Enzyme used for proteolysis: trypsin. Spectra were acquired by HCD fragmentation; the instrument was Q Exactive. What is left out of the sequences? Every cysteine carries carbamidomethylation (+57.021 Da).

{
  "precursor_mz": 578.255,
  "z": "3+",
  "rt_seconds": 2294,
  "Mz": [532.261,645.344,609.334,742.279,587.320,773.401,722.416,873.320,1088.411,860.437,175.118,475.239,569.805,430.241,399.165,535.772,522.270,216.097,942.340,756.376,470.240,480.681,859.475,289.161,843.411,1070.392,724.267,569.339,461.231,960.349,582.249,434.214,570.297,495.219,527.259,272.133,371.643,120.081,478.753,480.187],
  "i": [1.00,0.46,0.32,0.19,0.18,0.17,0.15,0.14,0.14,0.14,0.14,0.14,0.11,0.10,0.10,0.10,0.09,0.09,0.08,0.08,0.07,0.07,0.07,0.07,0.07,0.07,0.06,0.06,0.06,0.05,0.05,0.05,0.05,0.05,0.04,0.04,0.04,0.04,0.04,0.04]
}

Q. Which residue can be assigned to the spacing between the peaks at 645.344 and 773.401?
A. Subtraction gives 128.057, which matches the residue mass of glutamine (Q) (128.059).

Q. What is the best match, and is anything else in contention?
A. N(deam)IHESCMSQIGWNR, 0.98

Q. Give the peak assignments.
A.
  175.12 y1
  216.10 int. SQ
  272.13 y2-NH3
  289.16 y2
  371.64 b6++
  475.24 y3
  480.68 b8++
  495.22 b4
  532.26 y4
  582.25 b5
  645.34 y5
  724.27 b6-H2O
  742.28 b6
  756.38 y6-NH3
  773.40 y6
  843.41 y7-NH3
  860.44 y7
  873.32 b7
  942.34 b8-H2O
  960.35 b8
  1070.39 b9-H2O
  1088.41 b9

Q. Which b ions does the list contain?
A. b4, b5, b6, b7, b8 and b9.